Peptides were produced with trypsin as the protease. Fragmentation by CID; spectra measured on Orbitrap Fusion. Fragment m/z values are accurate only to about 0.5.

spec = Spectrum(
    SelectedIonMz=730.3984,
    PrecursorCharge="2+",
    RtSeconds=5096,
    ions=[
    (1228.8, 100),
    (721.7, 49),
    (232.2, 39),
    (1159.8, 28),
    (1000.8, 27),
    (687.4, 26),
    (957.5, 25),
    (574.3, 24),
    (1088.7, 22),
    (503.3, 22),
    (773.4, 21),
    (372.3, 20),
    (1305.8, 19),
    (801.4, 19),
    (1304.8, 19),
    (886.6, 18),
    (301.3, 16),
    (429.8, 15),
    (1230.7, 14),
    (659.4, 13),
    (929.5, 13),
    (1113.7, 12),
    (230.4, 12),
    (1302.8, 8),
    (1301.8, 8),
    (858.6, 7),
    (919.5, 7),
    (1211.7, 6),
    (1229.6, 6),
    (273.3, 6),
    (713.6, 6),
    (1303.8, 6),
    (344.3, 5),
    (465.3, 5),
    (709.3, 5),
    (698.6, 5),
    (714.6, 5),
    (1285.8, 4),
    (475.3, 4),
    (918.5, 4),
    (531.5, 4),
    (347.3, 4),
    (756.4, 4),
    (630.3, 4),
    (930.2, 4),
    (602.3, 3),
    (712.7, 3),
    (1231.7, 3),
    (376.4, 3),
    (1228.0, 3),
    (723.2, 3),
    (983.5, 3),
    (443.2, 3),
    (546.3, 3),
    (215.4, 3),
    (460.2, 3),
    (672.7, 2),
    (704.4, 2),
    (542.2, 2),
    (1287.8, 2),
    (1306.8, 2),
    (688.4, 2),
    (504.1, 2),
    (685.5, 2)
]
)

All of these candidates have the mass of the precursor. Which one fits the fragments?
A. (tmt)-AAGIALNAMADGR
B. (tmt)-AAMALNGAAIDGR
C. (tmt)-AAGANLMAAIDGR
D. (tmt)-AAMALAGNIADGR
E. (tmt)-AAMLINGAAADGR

(tmt)-AAMALNGAAIDGR, labeled B. Matching b and y ions: 12 for A, 23 for B, 15 for C, 17 for D and 11 for E.

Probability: 0.99
Marked peaks: y2 232.2 | a1 273.3 | b1 301.3 | a2 344.3 | y3 347.3 | b2 372.3 | y4 460.2 | a3 475.3 | b3 503.3 | b3+i 504.1 | y5 531.5 | b4 574.3 | y6 602.3 | y7 659.4 | b5 687.4 | b5+i 688.4 | parent-H2O(2+) 721.7 | y8-NH3 756.4 | y8 773.4 | b6 801.4 | b7 858.6 | y9 886.6 | b8 929.5 | y10 957.5 | b9-NH3 983.5 | b9 1000.8 | y11 1088.7 | b10 1113.7 | y12 1159.8 | b11-NH3 1211.7 | b11 1228.8 | b11+i 1229.6 | b12 1285.8